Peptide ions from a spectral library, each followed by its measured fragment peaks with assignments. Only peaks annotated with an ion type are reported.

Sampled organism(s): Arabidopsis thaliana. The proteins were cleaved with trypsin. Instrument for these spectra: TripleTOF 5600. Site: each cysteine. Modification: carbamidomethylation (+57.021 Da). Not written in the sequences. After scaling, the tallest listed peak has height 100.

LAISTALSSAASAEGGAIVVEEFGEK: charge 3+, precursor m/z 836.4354
185.127,6 "b2+"
229.120,4 "internal-VE"
333.176,26 "y3+"
358.163,6 "internal-VEE"
480.248,22 "y4+"
557.330,17 "b6+"
609.287,31 "y5+"
652.400,11 "b7-H2O+"
670.413,13 "b7+"
757.443,9 "b8+"
915.514,9 "b10+"
936.470,100 "y8+"
968.550,6 "b11-H2O+"
1049.555,58 "y9+"
1073.595,9 "b12+"
1120.581,9 "y10+"
1126.623,5 "b13-H2O+"
1144.621,4 "b13+"
1177.608,20 "y11+"
1234.624,31 "y12+"
1273.665,6 "b14+"
1363.666,16 "y13+"
1440.725,7 "b17-H2O+"
1458.749,17 "b17+"
1521.722,4 "y15+"
1571.829,15 "b18+"
Confidence: 99%

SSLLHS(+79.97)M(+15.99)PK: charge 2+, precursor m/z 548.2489
244.164,21 "y2+"
270.148,47 "b3-H2O+"
288.153,16 "b3+"
391.200,16 "y3+"
460.213,21 "y4-H3PO4+"
499.265,52 "precursor-H3PO4++"
558.194,16 "y4+"
597.288,100 "y5-H3PO4+"
710.360,16 "y6-H3PO4+"
808.326,19 "y6+"
851.406,10 "b8-H3PO4+"
921.408,10 "y7+"
Confidence: 99%